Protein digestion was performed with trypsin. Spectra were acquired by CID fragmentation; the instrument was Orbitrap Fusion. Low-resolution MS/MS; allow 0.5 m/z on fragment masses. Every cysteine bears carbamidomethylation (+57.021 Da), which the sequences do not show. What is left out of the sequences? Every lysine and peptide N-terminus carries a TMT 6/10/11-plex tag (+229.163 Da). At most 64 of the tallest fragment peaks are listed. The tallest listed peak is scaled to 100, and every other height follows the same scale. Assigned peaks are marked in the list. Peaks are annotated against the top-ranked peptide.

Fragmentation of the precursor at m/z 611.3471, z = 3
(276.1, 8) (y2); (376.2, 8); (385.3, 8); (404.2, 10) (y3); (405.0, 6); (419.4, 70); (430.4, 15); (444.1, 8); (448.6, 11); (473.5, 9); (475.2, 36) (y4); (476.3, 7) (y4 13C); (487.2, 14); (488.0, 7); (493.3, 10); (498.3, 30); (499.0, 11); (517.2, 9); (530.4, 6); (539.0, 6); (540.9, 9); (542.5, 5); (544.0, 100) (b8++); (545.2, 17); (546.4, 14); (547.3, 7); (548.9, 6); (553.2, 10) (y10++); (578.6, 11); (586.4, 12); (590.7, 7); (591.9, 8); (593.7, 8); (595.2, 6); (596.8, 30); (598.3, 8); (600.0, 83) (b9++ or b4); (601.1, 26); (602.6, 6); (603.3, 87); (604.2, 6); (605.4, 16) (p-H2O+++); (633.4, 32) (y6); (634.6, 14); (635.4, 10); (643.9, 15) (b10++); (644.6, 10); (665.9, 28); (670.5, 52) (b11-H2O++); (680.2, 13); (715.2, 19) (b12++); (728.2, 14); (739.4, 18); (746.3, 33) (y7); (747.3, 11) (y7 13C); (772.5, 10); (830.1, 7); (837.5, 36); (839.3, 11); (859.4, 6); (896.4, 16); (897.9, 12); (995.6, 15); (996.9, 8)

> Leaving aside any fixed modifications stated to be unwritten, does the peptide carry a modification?
None to report.

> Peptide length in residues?
Peptide length = 15 residues.

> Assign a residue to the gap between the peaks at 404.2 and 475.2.
For a gap of 71.0, the match is alanine (A), with residue mass 71.0.

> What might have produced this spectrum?
SVALQMNLLSAAQTR
Assignment confidence: 99%

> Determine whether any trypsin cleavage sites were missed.
It has none.

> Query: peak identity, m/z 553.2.
The annotation at m/z 553.2 is y10++, which stands for the last 10 residues (MNLLSAAQTR), charge 2+.

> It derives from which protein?
HECT E3 ubiquitin ligase (PAPYR_11101, A0ABQ8U8Q8), residues 401 to 415; it is shared, with other genes numbering 1.

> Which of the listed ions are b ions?
b8, b10 and b12.